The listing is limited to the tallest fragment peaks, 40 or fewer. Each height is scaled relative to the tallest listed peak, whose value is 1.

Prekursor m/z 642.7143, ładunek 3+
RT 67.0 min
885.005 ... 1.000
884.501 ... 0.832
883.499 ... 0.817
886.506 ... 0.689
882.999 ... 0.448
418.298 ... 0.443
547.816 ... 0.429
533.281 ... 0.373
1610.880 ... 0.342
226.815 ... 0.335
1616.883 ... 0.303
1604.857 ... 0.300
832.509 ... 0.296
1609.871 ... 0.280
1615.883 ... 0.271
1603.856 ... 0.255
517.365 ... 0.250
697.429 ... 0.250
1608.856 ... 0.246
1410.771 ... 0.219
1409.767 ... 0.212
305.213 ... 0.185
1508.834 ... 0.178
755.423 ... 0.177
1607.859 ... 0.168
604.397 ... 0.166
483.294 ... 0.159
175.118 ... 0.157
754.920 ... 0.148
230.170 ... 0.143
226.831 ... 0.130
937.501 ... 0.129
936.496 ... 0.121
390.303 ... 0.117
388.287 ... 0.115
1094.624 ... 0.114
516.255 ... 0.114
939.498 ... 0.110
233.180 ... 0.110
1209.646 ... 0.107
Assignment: (+304.21)-LVSIDEK(+304.21)PNFR 99%
Precursor mass error: -1.1 ppm | Intensity explained: 36% | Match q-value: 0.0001 | Precursor neutral mass: 1925.121 Da | Stretches of unproven order: P8-F10
Annotation: 175.118 is y1, 305.213 is tag ion, 390.303 is a1, 418.298 is b1, 483.294 is y5++, 516.255 is y4-NH3, 517.365 is b2, 533.281 is y4, 547.816 is y6++, 604.397 is b3, 697.429 is b7++, 754.920 is y10++, 755.423 is y10++ 13C, 832.509 is b5, 1094.624 is y6, 1209.646 is y7, 1409.767 is y9, 1410.771 is y9 13C, 1508.834 is y10

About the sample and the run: Protein cleavage by trypsin. Instrument of acquisition: Orbitrap Fusion Lumos.